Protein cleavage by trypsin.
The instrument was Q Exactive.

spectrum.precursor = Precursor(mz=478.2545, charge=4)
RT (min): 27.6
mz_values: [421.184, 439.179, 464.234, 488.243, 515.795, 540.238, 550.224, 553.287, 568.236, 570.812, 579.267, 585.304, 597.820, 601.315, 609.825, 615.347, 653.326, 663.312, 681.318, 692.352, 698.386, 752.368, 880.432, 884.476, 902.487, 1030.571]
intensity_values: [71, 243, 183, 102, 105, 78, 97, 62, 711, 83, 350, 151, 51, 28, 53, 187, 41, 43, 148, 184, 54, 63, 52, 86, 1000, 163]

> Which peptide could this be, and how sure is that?
HSVDEIAQKPIIDTSEK
Confidence: 99%
Close rivals: -

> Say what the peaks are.
b4-H2O (421.18); y4 (464.23); y9²⁺ (515.80); b5-H2O (550.22); b10²⁺ (553.29); b5 (568.24); y10-H2O²⁺ (570.81); y5 (579.27); b11-NH3²⁺ (601.32); b11²⁺ (609.83); y11²⁺ (615.35); a6 (653.33); b6-H2O (663.31); b6 (681.32); y6 (692.35); b7 (752.37); b8 (880.43); y8-H2O (884.48); y8 (902.49); y9 (1030.57)